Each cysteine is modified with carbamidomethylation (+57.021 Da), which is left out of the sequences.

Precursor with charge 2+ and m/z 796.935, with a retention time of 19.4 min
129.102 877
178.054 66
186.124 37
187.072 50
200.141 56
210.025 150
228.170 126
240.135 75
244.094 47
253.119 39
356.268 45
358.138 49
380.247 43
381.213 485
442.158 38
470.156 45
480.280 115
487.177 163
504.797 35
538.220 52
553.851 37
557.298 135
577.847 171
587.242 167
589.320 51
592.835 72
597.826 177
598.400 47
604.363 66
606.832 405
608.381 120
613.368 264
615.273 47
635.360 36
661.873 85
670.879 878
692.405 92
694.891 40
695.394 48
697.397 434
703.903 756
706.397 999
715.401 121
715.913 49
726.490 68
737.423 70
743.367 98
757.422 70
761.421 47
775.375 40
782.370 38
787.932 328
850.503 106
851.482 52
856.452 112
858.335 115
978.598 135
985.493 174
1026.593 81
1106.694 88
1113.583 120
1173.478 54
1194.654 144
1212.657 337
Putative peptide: ADGNEKKLEKVKAY (prob. 99%)
Chemical formula: C70H117N19O23
Calculated mass: 1591.8570 Da
Cleavages seen: 13 of 13
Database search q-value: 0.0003
Protein: 14-3-3 protein eta (YWHAH, Q04917)
Residues: 72-85
Organism: Homo sapiens
Measured neutral mass: 1591.855 Da
Explained peaks:
- b13(2+), 706.397
- b12(2+), 670.879
- y12(2+), 703.903
- y3, 381.213
- b13-H2O(2+), 697.397
- b11(2+), 606.832
- b11, 1212.657
- precursor-H2O(2+), 787.932
- b11-H2O(2+), 597.826
- b9, 985.493
- b5, 487.177
- b11-H2O, 1194.654
- y8, 978.598
- b10(2+), 557.298
- internal-KV, 228.170
- b10, 1113.583
- y5, 608.381
- y4, 480.280
- b8, 856.452
- y7, 850.503
- b7, 743.367
- y9, 1106.694
- b12-H2O(2+), 661.873
- y6, 737.423
- internal-KA, 200.141
- b2, 187.072
- b4, 358.138
- y12-NH3(2+), 695.394
- b6, 615.273
- b3, 244.094
- y13(2+), 761.421
- internal-KVK, 356.268
- b5-NH3, 470.156
- y12-H2O(2+), 694.891
- y2, 253.119
- y9(2+), 553.851

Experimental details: The sample was prepared from Homo sapiens. The sample: material: prefrontal cortex, sarkosyl-insoluble filament extract; clinical group: FTLD-TDP type C; extract: sarkosyl-insoluble, chymotrypsin digest; fraction: 1. The digest was prepared with chymotrypsin. Instrument and fragmentation method: Q Exactive Plus, HCD.